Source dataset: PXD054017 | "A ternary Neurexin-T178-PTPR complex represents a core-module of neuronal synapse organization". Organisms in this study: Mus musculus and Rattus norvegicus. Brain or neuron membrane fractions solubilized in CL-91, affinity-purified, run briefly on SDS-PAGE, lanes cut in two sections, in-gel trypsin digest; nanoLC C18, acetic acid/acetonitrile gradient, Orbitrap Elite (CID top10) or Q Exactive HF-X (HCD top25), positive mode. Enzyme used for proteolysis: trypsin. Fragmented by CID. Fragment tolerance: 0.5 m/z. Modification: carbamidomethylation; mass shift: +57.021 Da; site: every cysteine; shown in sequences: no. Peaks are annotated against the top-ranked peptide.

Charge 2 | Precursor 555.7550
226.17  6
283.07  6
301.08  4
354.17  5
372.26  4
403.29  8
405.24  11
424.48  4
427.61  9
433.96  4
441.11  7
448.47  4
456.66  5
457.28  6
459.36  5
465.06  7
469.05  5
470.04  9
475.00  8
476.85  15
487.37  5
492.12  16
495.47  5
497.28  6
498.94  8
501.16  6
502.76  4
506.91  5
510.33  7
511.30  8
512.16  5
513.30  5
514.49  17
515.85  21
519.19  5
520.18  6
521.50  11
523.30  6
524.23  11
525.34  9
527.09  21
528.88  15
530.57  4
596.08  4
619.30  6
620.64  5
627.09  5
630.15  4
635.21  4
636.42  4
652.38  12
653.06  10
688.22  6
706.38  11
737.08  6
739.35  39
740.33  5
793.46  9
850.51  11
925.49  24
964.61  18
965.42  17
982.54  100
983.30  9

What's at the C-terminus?
Lysine, K.

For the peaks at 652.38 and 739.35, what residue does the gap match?
The interval measures 86.97 and matches serine (S), residue mass 87.03.

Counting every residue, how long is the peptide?
10 residues long.

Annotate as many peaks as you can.
y9 982.54; y7 739.35; y8 925.49; b9 964.61; y6 652.38; b6 706.38; y4 405.24; b8 850.51; b7 793.46; b5 619.30; y7 isotope 740.33; b4 459.36; b3 372.26

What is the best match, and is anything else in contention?
1. KGWSCSSGNK (confidence 99%)

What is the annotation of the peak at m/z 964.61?
The peak at m/z 964.61 comes from b9, that is, the first 9 residues (KGWSCSSGN), charge 1+.

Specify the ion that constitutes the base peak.
m/z 982.54 represents y9, namely the last 9 residues (GWSCSSGNK), charge 1+.

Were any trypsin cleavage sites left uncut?
Yes, 1; the enzyme did not cut after K1.

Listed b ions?
b3, b4, b5, b6, b7, b8 and b9.